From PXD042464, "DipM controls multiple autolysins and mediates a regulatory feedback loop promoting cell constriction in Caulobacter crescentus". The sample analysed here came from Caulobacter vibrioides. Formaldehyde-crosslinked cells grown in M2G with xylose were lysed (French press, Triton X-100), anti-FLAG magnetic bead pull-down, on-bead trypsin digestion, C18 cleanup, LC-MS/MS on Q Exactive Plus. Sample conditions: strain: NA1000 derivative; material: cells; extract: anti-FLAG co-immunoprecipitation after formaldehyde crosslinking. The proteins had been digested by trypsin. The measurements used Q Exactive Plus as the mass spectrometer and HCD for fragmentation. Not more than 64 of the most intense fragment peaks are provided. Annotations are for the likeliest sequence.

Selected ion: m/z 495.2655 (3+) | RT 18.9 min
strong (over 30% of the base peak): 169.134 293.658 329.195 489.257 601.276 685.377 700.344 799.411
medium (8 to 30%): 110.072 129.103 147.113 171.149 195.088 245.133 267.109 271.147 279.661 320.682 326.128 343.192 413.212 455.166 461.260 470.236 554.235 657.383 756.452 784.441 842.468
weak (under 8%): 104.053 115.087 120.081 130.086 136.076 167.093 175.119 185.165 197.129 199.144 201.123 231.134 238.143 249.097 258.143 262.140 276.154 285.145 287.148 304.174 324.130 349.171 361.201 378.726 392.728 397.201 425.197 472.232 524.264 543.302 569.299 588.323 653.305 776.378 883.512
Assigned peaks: 147.11 [y1+], 276.15 [y2+], 413.21 [y3+], 470.24 [y4+], 601.28 [y5+], 700.34 [y6+], 799.41 [y7+], 304.17 [b2+], 361.20 [b3+], 489.26 [b4+], 245.13 [b4++], 293.66 [b5++], 685.38 [b6+], 343.19 [b6++], 784.44 [b7+], 392.73 [b7++], 883.51 [b8+], 129.10 [y1-H2O+], 130.09 [y1-NH3+], 258.14 [y2-H2O+], 287.15 [b2-NH3+], 472.23 [b4-NH3+], 285.15 [b5-NH3++], 461.26 [a4+], 657.38 [a6+], 756.45 [a7+], 167.09 [int GH-CO], 169.13 [int PV-CO], 171.15 [int VV-CO], 195.09 [int GH], 197.13 [int PV], 199.14 [int VV], 249.10 [int HE-H2O], 267.11 [int HE], 324.13 [int GHE], 326.13 [int MGH], 425.20 [int VMGH], 104.05 [imm. M], 110.07 [imm. H], 120.08 [imm. F]
Best candidate: FRGQPVVVMGHEK, 0.99
PTMs: none
Elemental formula: C66H106N20O17S
Calculated monoisotopic mass: 1482.7766 Da
Precursor mass error: -1.3 ppm
Intensity explained: 76%
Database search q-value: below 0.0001
Taxon: Caulobacter vibrioides
Measured neutral mass: 1482.775 Da